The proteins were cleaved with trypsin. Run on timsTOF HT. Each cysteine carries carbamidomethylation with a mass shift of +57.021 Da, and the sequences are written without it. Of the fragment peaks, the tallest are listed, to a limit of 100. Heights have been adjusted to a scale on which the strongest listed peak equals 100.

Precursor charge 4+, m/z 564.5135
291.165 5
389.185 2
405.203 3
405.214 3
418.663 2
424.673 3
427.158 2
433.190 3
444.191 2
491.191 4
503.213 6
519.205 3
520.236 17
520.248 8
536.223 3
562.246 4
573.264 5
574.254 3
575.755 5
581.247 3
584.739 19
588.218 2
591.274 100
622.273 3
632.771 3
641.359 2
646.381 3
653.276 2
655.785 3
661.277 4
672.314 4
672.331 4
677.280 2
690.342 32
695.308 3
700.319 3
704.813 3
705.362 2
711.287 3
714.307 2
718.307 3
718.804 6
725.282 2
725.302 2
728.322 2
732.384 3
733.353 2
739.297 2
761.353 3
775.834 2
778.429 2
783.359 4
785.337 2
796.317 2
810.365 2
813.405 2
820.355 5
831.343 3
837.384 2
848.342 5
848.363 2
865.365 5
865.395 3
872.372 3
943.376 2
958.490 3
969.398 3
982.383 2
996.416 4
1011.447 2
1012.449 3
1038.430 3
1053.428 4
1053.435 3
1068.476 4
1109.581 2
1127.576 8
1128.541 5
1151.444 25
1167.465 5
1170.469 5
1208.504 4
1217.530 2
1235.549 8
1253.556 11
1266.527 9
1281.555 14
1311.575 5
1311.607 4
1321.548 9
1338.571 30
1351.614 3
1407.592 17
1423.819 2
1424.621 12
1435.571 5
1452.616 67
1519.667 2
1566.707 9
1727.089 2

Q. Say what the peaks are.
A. y3 +SGK (291.165), y4 +N (405.214), y5 +D (520.236), y6 +A (591.274), y7 +V (690.342), b4 (444.191), b5 +H (581.247), b6 +F (728.322), b7 +H (865.365), b7^2+ (433.190), b8 +M (996.416), b9 +G (1053.435), b10^2+ +D (584.739), b11 +I (1281.555), b12 +G (1338.571), b13 +N (1452.616), b14^2+ +L (783.359), y5-NH3 (503.213), y6-H2O (573.264), y6-NH3 (574.254), y7-H2O (672.331), b13-NH3 (1435.571), b13-NH3^2+ (718.307), a6 (700.319), a7 (837.384), a11 (1253.556), a13 (1424.621)

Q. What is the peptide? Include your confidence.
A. WGAEHFHMGDIGNLVADNSGK
Conf.: very strong

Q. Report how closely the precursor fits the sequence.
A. The calculated m/z comes out at 564.5129, for an error of +1.0 ppm.